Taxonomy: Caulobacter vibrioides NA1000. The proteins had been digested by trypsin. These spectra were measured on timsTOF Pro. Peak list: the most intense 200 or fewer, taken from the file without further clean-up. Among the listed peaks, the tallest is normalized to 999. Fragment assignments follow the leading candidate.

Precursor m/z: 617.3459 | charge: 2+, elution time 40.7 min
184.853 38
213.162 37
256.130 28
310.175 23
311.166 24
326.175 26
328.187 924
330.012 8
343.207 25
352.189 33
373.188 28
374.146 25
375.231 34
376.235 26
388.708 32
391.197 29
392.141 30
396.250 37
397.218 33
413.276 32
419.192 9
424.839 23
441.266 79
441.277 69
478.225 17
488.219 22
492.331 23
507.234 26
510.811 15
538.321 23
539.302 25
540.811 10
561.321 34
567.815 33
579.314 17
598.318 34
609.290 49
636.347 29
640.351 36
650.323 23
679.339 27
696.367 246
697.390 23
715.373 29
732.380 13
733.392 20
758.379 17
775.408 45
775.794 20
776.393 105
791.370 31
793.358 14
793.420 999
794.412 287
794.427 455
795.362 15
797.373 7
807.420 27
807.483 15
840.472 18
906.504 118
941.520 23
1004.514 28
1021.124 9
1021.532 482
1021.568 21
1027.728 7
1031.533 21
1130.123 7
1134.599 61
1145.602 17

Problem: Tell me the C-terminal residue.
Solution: It is arginine (R).

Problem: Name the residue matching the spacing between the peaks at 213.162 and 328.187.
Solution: Difference 115.025, in line with aspartate (D) (residue mass 115.027).

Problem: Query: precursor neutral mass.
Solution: Neutral mass: 1232.677 Da; formula: (m/z − 1.00728) × 2.

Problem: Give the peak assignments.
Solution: 375.231 y3+; 696.367 y6+; 793.420 y7+; 397.218 y7++; 906.504 y8+; 1021.532 y9+; 1134.599 y10+; 567.815 y10++; 213.162 b2+; 328.187 b3+; 441.266 b4+; 538.321 b5+; 311.166 y5-H2O++; 679.339 y6-NH3+; 775.408 y7-H2O+; 776.393 y7-NH3+; 1004.514 y9-NH3+; 310.175 b3-H2O+; 413.276 a4+; 256.130 internal PGT; 419.192 internal PGTY; 794.427 y7+ iso1

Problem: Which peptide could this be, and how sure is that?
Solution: {"VLDLPGTYSLR": 0.99}

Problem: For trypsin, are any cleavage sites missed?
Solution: There are none.

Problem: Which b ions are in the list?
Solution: b2, b3, b4 and b5.

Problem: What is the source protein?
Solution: Ferrous iron transport protein B (CCNA_00749, A0A0H3C5G5), residues 67 to 77.

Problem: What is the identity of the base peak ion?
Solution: m/z 793.420 is assigned as y7+, that is, the last 7 residues (PGTYSLR), charge 1+.